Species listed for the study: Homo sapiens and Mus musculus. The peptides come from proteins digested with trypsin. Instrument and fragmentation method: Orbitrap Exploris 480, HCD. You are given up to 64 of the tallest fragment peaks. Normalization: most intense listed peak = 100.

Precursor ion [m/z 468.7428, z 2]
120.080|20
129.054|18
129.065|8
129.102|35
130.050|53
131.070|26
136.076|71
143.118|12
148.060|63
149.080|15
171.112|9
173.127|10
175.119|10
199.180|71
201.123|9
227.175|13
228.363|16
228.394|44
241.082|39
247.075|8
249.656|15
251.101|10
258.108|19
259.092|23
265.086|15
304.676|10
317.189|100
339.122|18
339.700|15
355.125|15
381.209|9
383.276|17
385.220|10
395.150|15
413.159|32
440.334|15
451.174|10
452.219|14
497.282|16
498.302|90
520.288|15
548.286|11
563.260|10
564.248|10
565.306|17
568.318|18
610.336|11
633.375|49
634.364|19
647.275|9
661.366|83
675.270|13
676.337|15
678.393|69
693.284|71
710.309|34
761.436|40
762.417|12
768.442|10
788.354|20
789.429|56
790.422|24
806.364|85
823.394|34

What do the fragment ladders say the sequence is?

The precursor has m/z 468.7428 and charge 2+, which gives a neutral mass of 935.471 Da.

Reading from the C-terminal end, the y series starts at water plus a proton (19.018):
y1 148.060: +129.042 = E
y(n) 710.309: +562.249 = an unassigned stretch
y(n) 823.394: +113.085 = L/I
The whole peptide (MH+) lies 113.08 above the last y ion, matching L/I

From a start of one proton (1.007), the b ions read from the N-terminal end:
b2 227.175: +226.168 = a mass that would fit L/I + L/I
b3 383.276: +156.101 = R
b4 498.302: +115.026 = D
b5 661.366: +163.064 = Y
b6 789.429: +128.063 = Q
Delta mass, final b ion to full peptide (MH+ minus water): 129.04 = E

Peptide match LLRDYQE; calc. mass 935.471 Da. Note that the steps do not separate L from I.

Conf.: almost certain
Labelled peaks: y1 (148.060) | y5 (710.309) | y6 (823.394) | b2 (227.175) | b3 (383.276) | b4 (498.302) | b4^2 (249.656) | b5 (661.366) | b6 (789.429) | y1-H2O (130.050) | y2-H2O (258.108) | y2-NH3 (259.092) | y5-NH3 (693.284) | y6-NH3 (806.364) | a2 (199.180) | a5 (633.375) | int. LRD (385.220) | int. LRDY (548.286) | int. RDYQ (563.260) | Y immonium (136.076)